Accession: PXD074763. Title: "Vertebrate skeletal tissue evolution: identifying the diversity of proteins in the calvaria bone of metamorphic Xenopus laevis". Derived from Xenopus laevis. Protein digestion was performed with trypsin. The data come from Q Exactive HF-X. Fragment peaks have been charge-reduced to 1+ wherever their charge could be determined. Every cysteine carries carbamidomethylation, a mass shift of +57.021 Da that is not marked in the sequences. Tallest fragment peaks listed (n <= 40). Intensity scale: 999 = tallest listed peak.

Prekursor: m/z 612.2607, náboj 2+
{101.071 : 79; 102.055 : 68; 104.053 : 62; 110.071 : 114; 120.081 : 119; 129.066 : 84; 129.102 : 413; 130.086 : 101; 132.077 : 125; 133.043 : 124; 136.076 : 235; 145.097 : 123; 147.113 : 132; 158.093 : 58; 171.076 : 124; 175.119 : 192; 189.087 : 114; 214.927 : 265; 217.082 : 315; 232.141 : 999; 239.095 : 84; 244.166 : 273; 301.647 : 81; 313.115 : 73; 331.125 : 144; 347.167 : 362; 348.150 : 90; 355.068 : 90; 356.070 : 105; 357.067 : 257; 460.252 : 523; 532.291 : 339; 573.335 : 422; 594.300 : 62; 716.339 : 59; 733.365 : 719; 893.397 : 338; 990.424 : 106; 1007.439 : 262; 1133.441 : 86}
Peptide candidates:
* TDNCCILDGR | confident
Chemical formula: C46H78N16O19S2
Calculated mass: 1222.5071 Da
Share of listed intensity explained: 57%
Backbone bonds with an ion: 8 of 9
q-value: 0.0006
Neutral mass: 1222.507 Da
Order taken from the database: T1-D2
Fragment matches: 133.043 imm(C(cam)), 158.093 y1-NH3, 175.119 y1, 189.087 a2, 217.082 b2, 232.141 y2, 313.115 b3-H2O, 331.125 b3, 347.167 y3, 460.252 y4, 573.335 y5, 716.339 y6-NH3, 733.365 y6, 893.397 y7, 1007.439 y8